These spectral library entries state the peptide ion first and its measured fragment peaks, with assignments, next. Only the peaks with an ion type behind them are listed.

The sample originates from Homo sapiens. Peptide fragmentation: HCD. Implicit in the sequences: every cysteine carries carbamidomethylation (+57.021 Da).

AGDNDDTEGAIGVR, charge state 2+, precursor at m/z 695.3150
202.081 / 34 "int(DN-CO)"
230.077 / 156 "int(DN)"
244.092 / 187 "b3"
274.187 / 59 "y2"
287.100 / 61 "int(GDN)"
330.139 / 32 "a4"
331.208 / 834 "y3"
341.108 / 104 "b4-NH3"
345.104 / 99 "int(DND)"
358.135 / 89 "b4"
402.125 / 56 "int(GDND)"
444.292 / 362 "y4"
455.150 / 36 "b5-H2O"
456.134 / 170 "b5-NH3"
460.130 / 27 "int(DNDD)"
473.161 / 182 "b5"
515.329 / 154 "y5"
570.176 / 34 "b6-H2O"
571.162 / 146 "b6-NH3"
572.350 / 999 "y6"
588.189 / 91 "b6"
650.792 / 33 "y13-H2O++"
651.287 / 35 "y13-NH3++"
659.792 / 27 "y13++"
671.225 / 40 "b7-H2O"
672.209 / 69 "b7-NH3"
683.380 / 60 "y7-H2O"
689.234 / 39 "b7"
701.392 / 667 "y7"
784.422 / 35 "y8-H2O"
801.254 / 54 "b8-NH3"
802.440 / 798 "y8"
818.278 / 38 "b8"
858.269 / 41 "b9-NH3"
875.297 / 25 "b9"
899.454 / 82 "y9-H2O"
917.467 / 710 "y9"
928.328 / 41 "b10-H2O"
929.317 / 47 "b10-NH3"
1014.483 / 41 "y10-H2O"
1015.472 / 25 "y10-NH3"
1032.494 / 459 "y10"
1059.423 / 30 "b11"
1129.506 / 33 "y11-NH3"
1146.536 / 179 "y11"
1244.541 / 36 "y12-NH3"
1261.558 / 36 "y12"
Confidence in the match: very strong, 99%

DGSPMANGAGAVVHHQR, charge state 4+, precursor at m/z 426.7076
110.072 / 138 "imm. H"
129.067 / 56 "int(GA)"
145.062 / 115 "a2"
157.098 / 32 "int(SP-CO)"
172.072 / 79 "int(NG)"
173.056 / 253 "b2"
175.120 / 122 "y1"
185.094 / 40 "int(SP)"
186.088 / 106 "int(AN)"
201.107 / 205 "int(PM-CO)"
220.623 / 33 "y3++"
228.135 / 149 "int(GAV)"
229.101 / 163 "int(PM)"
232.094 / 91 "a3"
237.137 / 51 "int(VH)"
242.078 / 71 "b3-H2O"
243.109 / 95 "int(ANG)"
257.127 / 44 "int(GAGA)"
260.089 / 152 "b3"
289.153 / 327 "y4++"
300.138 / 93 "int(PMA)"
303.179 / 170 "y2"
325.515 / 34 "y9+++"
338.687 / 257 "y5++"
339.131 / 82 "b4-H2O"
357.141 / 90 "b4"
388.221 / 271 "y6++"
414.181 / 28 "int(PMAN)"
423.211 / 50 "y3-NH3"
423.739 / 155 "y7++"
440.238 / 541 "y3"
443.738 / 34 "y8-NH3++"
452.251 / 999 "y8++"
470.170 / 45 "b5-H2O"
471.206 / 42 "int(PMANG)"
482.248 / 107 "y14+++"
487.770 / 175 "y9++"
488.182 / 121 "b5"
516.280 / 299 "y10++"
541.207 / 75 "b6-H2O"
559.218 / 63 "b6"
560.271 / 31 "y4-NH3"
564.789 / 113 "y11-NH3++"
573.303 / 105 "y11++"
577.298 / 743 "y4"
600.310 / 210 "y12-NH3++"
608.821 / 130 "y12++"
674.339 / 65 "y13++"
676.367 / 502 "y5"
712.275 / 37 "b8-H2O"
713.264 / 40 "b8-NH3"
730.285 / 37 "b8"
775.435 / 219 "y6"
846.478 / 49 "y7"
903.494 / 157 "y8"
Confidence in the match: very strong, 99%

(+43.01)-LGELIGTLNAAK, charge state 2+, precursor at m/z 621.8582
102.055 / 122 "imm. E"
129.102 / 999 "a1"
130.086 / 123 "y1-NH3"
143.118 / 45 "int(IG-CO)"
147.113 / 167 "y1"
157.097 / 545 "b1"
158.092 / 28 "int(NA-CO)"
159.076 / 62 "int(GT)"
171.113 / 245 "int(IG)"
186.087 / 66 "int(NA)"
187.071 / 385 "int(GE)"
187.144 / 45 "int(TL-CO)"
197.129 / 87 "int(TL-H2O)"
199.180 / 110 "int(LI-CO)"
200.139 / 35 "y2-H2O"
214.119 / 819 "b2"
215.139 / 130 "int(TL)"
218.150 / 135 "y2"
227.176 / 33 "int(LI)"
228.134 / 128 "int(LN)"
243.134 / 72 "int(EL)"
272.160 / 235 "y3-NH3"
284.197 / 31 "int(LIG)"
289.187 / 177 "y3"
299.171 / 115 "int(LNA)"
300.155 / 893 "int(GEL)"
315.166 / 204 "a3"
329.183 / 41 "y7-NH3++"
343.161 / 971 "b3"
370.209 / 37 "int(LNAA)"
385.244 / 91 "int(LIGT)"
386.203 / 152 "y4-NH3"
403.230 / 325 "y4"
413.239 / 103 "int(GELI)"
456.245 / 162 "b4"
499.287 / 55 "y5-NH3"
516.315 / 113 "y5"
569.328 / 40 "b5"
599.347 / 27 "y6-H2O"
617.362 / 177 "y6"
656.372 / 122 "y7-H2O"
657.362 / 31 "y7-NH3"
674.384 / 859 "y7"
769.458 / 72 "y8-H2O"
787.468 / 361 "y8"
900.549 / 144 "y9"
1086.616 / 56 "y11"
Confidence in the match: very strong, 99%